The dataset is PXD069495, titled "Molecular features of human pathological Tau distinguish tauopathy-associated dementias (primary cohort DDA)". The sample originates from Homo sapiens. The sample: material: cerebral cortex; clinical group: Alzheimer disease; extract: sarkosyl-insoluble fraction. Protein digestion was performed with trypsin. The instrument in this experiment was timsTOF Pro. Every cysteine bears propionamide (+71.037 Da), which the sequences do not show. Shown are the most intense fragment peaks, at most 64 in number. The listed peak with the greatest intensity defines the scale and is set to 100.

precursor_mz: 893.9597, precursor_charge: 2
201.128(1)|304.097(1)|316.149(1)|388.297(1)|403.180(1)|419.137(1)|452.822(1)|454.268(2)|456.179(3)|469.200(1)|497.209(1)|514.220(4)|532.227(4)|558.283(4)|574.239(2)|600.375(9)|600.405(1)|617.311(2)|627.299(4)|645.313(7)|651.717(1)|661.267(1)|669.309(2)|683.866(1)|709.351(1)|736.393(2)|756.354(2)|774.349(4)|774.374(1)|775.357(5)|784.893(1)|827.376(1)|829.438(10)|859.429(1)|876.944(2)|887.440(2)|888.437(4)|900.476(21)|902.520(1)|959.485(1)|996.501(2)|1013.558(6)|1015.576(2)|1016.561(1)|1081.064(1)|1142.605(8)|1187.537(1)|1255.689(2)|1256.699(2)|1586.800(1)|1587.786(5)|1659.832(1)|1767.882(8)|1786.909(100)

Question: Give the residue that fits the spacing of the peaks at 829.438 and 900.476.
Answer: Taking the difference yields 71.038, in agreement with alanine (A), residue mass 71.037.

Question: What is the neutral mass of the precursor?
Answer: 1785.905 Da, found by subtracting 1.00728 from the m/z and multiplying the difference by 2.

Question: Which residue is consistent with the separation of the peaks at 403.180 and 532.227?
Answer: The peaks are 129.047 apart, matching glutamate (E) with residue mass 129.043.

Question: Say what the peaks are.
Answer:
y3	388.297
y5	600.375
y7	829.438
y8	900.476
y9	1013.558
y10	1142.605
y11	1255.689
y13^2	736.393
y14	1586.800
b3	316.149
b4	403.180
b5	532.227
b6	645.313
b7	774.349
b8	887.440
b11	1187.537
y12-H2O^2	683.866
y14-H2O^2	784.893
b5-H2O	514.220
b6-H2O	627.299
b7-H2O	756.354
a6	617.311
precursor	1786.909
internal-PDKI	454.268
y11 13C	1256.699

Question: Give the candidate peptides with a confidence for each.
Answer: SLDSELEIANDPDKIK, probability 99%

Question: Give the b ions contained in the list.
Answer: b3, b4, b5, b6, b7, b8 and b11.

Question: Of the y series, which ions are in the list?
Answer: y3, y5, y7, y8, y9, y10, y11, y13 and y14.